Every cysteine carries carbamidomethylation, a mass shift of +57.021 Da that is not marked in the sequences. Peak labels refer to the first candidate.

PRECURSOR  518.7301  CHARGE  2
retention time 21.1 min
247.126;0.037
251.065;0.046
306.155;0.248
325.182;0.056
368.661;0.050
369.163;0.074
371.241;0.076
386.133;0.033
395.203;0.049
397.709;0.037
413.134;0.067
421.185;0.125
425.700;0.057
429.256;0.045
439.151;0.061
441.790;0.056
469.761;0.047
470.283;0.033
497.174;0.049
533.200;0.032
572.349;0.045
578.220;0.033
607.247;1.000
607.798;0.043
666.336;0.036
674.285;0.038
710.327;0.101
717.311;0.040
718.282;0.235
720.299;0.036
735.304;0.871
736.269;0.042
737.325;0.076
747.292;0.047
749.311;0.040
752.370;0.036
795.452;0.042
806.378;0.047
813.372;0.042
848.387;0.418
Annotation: [(306.155, "y2 +MR"), (421.185, "y3 +D"), (607.247, "y5 +GQ(+0.98)"), (735.304, "y6 +Q"), (848.387, "y7 +I"), (533.200, "y4-NH3"), (718.282, "y6-NH3")]
Best match: GMIQGQ(+0.98)DMR (confident, 98%)
Mods: deamidation on Q6; Chemical formula: C40H69N13O15S2; Theoretical neutral mass: 1035.4478 Da; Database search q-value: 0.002; Observed mass: 1035.446 Da; Residues the ladder does not order: G1-M2, G5-Q6, M8-R9

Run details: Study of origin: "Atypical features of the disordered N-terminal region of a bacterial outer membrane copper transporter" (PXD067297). The sample comes from Caulobacter vibrioides NA1000. The sample: strain: NA1000; medium: PYE. Protein digestion was performed with trypsin. Spectrometer: timsTOF Pro.